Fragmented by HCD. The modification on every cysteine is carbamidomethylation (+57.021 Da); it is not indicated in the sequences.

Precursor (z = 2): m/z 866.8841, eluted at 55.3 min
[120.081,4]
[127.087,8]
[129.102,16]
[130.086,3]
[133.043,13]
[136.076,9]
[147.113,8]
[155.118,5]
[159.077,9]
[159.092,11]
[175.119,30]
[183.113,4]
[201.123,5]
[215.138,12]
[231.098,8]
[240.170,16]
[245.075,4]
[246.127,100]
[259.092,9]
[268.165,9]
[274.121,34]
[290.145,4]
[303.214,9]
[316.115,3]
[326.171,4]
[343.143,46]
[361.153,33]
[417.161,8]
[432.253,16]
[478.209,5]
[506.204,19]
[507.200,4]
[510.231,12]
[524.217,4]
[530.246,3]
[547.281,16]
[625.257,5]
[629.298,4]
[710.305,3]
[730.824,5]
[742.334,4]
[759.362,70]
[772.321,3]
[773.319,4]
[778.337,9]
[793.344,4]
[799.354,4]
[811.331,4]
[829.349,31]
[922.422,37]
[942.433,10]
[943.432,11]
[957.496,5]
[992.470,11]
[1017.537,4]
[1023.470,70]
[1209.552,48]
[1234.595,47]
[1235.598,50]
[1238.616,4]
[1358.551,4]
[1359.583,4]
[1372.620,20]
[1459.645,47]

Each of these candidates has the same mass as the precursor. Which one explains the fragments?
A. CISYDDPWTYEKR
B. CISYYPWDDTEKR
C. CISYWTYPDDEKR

Candidate C: CISYWTYPDDEKR. Match counts for b and y ions: 9 for A, 9 for B and 13 for C.

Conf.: 99%
Fragment annotation:
* 133.043 = a1
* 136.076 = Imm-Y
* 159.092 = Imm-W
* 175.119 = y1
* 183.113 = internal IS-18
* 201.123 = internal IS
* 245.075 = internal DE
* 246.127 = a2
* 274.121 = b2
* 303.214 = y2
* 343.143 = b3-18
* 361.153 = b3
* 432.253 = y3
* 506.204 = b4-18
* 524.217 = b4
* 547.281 = y4
* 742.334 = y6-17
* 759.362 = y6
* 922.422 = y7
* 1023.470 = y8
* 1209.552 = y9
* 1372.620 = y10
* 1459.645 = y11